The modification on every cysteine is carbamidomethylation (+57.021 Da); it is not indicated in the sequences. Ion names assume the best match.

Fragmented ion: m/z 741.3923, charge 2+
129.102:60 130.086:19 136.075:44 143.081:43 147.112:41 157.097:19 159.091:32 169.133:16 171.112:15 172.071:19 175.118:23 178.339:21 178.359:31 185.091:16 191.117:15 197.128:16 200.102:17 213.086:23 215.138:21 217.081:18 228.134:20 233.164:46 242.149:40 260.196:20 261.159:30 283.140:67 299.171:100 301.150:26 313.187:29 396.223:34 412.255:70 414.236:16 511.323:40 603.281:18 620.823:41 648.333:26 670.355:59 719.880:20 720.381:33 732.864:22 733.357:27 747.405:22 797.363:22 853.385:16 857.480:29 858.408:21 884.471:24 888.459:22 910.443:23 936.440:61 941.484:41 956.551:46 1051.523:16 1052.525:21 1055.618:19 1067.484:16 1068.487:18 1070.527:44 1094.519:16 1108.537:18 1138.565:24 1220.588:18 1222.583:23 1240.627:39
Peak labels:
147.112,y1 +K
260.196,y2 +L
648.333,y5 +MEQ
747.405,y6 +V
884.471,y7 +H
941.484,y8 +G
1070.527,y9 +E
1240.627,y11 +GL
620.823,y11(2+)
670.355,y12(2+) +V
143.081,b1 +[Carbamyl]-V
242.149,b2 +V
299.171,b3 +G
412.255,b4 +L
1094.519,b10
1222.583,b11 +Q
129.102,y1-H2O
130.086,y1-NH3
1052.525,y9-H2O
603.281,b11-NH3(2+)
Matches:
#1 [Carbamyl]-VVGLEGHVMEQLK 90%
Modified residues: carbamylation on the N-terminus
Elemental formula: C64H108N18O20S
Calculated monoisotopic mass: 1480.7708 Da
Explained intensity: 41%
Backbone bonds with an ion: 11 of 12
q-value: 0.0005
Order taken from the database: M9-E10

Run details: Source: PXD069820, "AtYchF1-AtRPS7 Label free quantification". Biological source: Arabidopsis thaliana. Conditions of this sample: material: whole seedlings; time: 11 days old. Cleaved with trypsin. Instrument: Orbitrap Fusion Lumos (fragmentation by HCD).